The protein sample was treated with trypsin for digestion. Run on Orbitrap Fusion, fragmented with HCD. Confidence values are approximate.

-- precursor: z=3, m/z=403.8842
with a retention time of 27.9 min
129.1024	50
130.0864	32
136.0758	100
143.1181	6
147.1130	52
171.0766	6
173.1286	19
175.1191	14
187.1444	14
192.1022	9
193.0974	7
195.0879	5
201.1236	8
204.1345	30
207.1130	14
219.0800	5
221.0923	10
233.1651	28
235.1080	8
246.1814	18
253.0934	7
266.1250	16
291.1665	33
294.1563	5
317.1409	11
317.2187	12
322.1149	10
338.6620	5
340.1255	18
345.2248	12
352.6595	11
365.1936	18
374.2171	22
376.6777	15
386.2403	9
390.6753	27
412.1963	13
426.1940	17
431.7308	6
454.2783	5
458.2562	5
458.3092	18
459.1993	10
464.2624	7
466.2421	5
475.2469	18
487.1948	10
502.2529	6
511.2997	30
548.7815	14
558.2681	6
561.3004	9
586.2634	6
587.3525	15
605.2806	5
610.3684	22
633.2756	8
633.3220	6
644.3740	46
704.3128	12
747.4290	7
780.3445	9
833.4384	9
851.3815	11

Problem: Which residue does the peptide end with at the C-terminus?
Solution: K, lysine.

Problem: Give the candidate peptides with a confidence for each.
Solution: IFSDHVGHAVK [99%]

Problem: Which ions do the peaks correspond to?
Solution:
mz,ion
129.1024,y1-18
130.0864,y1-17
147.1130,y1
233.1651,a2
246.1814,y2
266.1250,int(GHA)
294.1563,int(HVG)
317.2187,y3
322.1149,int(SDH-18)
340.1255,int(SDH)
365.1936,int(VGHA)
374.2171,y7^2
431.7308,y8^2
454.2783,y4
466.2421,y9-18^2
475.2469,y9^2
487.1948,int(FSDH)
511.2997,y5
548.7815,y10^2
610.3684,y6
747.4290,y7

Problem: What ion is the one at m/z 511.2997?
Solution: Assignment for m/z 511.2997: y5, i.e. the last 5 residues (GHAVK), charge 1+.

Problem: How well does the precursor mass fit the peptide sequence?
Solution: Calculation gives m/z 403.8840, hence an error of +0.5 ppm.

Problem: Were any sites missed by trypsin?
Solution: No.